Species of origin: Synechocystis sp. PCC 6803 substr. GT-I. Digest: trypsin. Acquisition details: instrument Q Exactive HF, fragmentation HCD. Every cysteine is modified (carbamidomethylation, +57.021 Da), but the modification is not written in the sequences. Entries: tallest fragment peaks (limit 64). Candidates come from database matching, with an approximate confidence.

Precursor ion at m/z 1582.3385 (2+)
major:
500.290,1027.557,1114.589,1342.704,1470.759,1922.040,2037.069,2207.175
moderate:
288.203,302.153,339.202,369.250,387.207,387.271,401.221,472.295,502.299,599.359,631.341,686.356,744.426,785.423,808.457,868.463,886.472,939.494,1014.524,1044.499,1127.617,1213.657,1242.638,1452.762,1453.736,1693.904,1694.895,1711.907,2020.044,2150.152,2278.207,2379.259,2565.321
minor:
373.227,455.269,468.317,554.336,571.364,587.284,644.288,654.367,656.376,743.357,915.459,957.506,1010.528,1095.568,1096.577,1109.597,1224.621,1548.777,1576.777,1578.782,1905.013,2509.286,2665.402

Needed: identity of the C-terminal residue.
R (arginine).

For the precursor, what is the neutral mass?
3162.662 Da, from (m/z − 1.00728) × 2.

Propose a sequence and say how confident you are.
VVMGLVGETAGLDPLQIQEVSPWIEDVLR
Estimated confidence: confident, 99%

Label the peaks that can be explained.
288.203: y2+
387.271: y3+
502.299: y4+
631.341: y5+
744.426: y6+
1027.557: y8+
1114.589: y9+
1213.657: y10+
1342.704: y11+
1470.759: y12+
1711.907: y14+
1922.040: y16+
2037.069: y17+
2150.152: y18+
2207.175: y19+
2278.207: y20+
2379.259: y21+
2565.321: y23+
387.207: b4+
500.290: b5+
599.359: b6+
656.376: b7+
785.423: b8+
886.472: b9+
957.506: b10+
1014.524: b11+
1127.617: b12+
1242.638: b13+
1010.528: y8-NH3+
1096.577: y9-H2O+
1453.736: y12-NH3+
1905.013: y16-NH3+
2020.044: y17-NH3+
1095.568: y19-NH3++
868.463: b9-H2O+
939.494: b10-H2O+
1109.597: b12-H2O+
1224.621: b13-H2O+
472.295: a5+
571.364: a6+
302.153: int MGL
339.202: int PLQ
401.221: int VMGL

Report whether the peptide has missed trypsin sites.
No site was missed.

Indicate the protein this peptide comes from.
Carboxysome formation protein (ccmA, P72864), residues 37 to 65.

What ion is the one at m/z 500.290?
m/z 500.290 is b5+: the first 5 residues (VVMGL), charge 1+.